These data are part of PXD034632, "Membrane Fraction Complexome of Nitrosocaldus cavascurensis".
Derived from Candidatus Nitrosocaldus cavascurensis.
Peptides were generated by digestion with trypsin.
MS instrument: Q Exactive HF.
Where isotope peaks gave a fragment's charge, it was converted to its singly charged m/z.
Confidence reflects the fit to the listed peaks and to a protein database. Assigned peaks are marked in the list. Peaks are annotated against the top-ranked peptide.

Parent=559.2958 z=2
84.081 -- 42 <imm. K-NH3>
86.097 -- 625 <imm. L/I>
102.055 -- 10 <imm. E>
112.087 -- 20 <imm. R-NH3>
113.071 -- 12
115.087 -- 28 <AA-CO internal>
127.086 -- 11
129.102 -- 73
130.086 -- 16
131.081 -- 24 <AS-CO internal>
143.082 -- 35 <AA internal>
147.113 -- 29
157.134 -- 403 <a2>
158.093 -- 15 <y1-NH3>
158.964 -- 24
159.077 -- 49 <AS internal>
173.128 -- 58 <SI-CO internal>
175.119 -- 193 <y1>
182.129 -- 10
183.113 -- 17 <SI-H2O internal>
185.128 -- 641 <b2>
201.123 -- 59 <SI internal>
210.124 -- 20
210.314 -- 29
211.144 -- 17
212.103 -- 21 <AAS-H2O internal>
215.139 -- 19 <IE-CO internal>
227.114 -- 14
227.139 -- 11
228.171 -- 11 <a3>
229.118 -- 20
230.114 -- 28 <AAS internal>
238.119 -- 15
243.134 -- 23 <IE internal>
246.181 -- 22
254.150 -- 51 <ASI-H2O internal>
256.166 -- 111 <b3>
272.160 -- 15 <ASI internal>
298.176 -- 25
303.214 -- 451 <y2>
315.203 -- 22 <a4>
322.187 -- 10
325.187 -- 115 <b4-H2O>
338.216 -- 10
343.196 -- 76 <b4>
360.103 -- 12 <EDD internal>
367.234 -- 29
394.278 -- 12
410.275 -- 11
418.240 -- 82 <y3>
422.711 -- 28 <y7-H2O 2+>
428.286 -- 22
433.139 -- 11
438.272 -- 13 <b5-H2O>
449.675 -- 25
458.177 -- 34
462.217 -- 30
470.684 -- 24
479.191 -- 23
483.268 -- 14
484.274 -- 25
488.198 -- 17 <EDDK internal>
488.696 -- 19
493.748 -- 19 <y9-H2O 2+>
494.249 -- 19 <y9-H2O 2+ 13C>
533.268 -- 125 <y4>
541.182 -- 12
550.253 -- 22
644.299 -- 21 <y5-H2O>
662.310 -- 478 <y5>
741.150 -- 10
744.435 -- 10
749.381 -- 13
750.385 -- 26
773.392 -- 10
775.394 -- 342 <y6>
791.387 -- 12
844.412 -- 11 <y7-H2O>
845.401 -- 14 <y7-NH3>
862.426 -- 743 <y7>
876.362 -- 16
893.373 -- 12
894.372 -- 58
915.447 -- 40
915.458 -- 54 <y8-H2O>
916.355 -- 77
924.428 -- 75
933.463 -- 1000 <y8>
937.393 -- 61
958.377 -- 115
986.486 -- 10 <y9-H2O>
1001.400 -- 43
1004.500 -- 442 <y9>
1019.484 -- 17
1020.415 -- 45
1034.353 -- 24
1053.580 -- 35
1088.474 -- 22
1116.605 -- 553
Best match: LAASIEDDKR
Est. probability: 99%
Formula: C46H80N14O18
Calculated monoisotopic mass: 1116.5775 Da
Bonds covered: 9 of 9
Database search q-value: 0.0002
Protein match: Uncharacterized protein (NCAV_0134, A0A2K5ANW8)
Species: Candidatus Nitrosocaldus
Observed mass: 1116.577 Da